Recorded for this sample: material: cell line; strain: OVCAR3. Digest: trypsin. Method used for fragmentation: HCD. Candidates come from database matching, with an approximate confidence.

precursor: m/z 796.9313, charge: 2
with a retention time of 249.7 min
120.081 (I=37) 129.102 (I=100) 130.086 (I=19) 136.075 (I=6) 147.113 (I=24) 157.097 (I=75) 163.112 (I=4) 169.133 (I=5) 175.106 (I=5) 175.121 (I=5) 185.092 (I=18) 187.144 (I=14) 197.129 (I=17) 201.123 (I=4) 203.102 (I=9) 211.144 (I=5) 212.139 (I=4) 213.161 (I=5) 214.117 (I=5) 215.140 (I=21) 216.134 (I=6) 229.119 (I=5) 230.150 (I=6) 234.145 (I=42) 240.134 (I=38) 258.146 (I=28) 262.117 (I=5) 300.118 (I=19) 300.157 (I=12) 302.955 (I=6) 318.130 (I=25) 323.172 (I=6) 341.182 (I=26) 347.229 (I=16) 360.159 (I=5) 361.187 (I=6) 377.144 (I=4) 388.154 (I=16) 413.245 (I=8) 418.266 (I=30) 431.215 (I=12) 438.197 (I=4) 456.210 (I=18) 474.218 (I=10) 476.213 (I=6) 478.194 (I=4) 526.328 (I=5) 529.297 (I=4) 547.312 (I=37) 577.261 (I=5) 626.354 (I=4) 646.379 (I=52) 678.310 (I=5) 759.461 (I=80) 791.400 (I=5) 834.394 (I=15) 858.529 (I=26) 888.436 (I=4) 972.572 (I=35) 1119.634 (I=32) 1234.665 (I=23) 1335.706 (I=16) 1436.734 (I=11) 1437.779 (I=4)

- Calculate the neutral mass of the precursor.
  Result 1591.848 Da; calc: (m/z − 1.00728) × 2.

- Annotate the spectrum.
  147.11 y1
234.15 y2
347.23 y3
418.27 y4
547.31 y5
646.38 y6
759.46 y7
858.53 y8
972.57 y9
1119.63 y10
1234.67 y11
1335.71 y12
157.10 b1
258.15 b2
474.22 b4
834.39 b7
130.09 y1-NH3
216.13 y2-H2O
529.30 y5-H2O
240.13 b2-H2O
341.18 b3-H2O
456.21 b4-H2O
129.10 a1
230.15 a2
175.11 internal TT-CO
185.09 internal TT-H2O
201.12 internal LS
203.10 internal TT
213.16 internal VI
214.12 internal NV
229.12 internal VE
262.12 internal FN
300.12 internal TTD-H2O
300.16 internal VEA
318.13 internal TTD
361.19 internal FNV
377.14 internal DFN
476.21 internal DFNV
478.19 internal TDFN
120.08 imm. F

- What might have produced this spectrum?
  1. [Carbamyl]-LTTDFNVIVEALSK (confident, 99%)

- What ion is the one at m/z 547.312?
  The peak at m/z 547.312 is assigned to y5, which represents the last 5 residues (EALSK), charge 1+.

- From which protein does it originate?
  Lupus La protein (SSB, P05455), residues 61 to 74.

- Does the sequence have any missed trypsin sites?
  Missed sites: 0.

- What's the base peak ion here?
  The peak at m/z 129.102 is assigned to a1, which represents the first residue (L), charge 1+, minus CO.